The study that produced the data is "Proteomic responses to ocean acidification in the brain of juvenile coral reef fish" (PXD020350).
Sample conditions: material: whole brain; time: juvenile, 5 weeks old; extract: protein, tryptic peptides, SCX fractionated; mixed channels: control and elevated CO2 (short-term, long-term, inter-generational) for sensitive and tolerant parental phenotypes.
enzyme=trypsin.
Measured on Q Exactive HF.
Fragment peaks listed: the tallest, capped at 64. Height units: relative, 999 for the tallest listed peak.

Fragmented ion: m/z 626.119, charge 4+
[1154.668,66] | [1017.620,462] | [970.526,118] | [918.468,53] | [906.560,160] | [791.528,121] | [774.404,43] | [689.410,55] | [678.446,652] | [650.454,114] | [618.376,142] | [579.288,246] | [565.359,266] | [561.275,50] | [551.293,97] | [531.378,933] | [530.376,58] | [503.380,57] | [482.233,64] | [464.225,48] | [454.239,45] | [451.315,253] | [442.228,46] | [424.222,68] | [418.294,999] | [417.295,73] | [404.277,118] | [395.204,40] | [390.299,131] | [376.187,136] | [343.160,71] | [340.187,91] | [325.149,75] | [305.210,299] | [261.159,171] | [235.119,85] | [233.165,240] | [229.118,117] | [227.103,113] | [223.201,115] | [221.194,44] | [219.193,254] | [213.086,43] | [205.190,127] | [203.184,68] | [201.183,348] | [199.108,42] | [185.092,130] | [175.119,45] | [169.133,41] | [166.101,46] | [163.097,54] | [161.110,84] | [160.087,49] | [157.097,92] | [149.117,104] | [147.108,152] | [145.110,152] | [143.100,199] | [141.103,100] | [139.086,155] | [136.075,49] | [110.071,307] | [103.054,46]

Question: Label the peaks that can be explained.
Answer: 451.32 (y1), 565.36 (y2), 1017.62 (y6), 1154.67 (y7), 418.29 (b1), 531.38 (b2), 678.45 (b3), 791.53 (b4), 906.56 (b5), 618.38 (y8-H2O++), 390.30 (a1), 503.38 (a2), 650.45 (a3), 157.10 (internal-PS-CO), 185.09 (internal-PS), 199.11 (internal-PE-CO), 213.09 (internal-DP), 227.10 (internal-PE), 229.12 (internal-LD), 233.17 (internal-LF-CO), 235.12 (internal-HP), 261.16 (internal-LF), 340.19 (internal-PEI), 343.16 (internal-PSGT), 376.19 (internal-FLD), 395.20 (internal-GTVH), 442.23 (internal-PSGTV), 579.29 (internal-PSGTVH), 110.07 (imm(H)), 305.21 (intact tag)

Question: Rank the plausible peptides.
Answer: (itraq8)-ILFLDPSGTVHPEIINK(itraq8), confident, 99%

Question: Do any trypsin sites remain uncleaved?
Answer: No, none.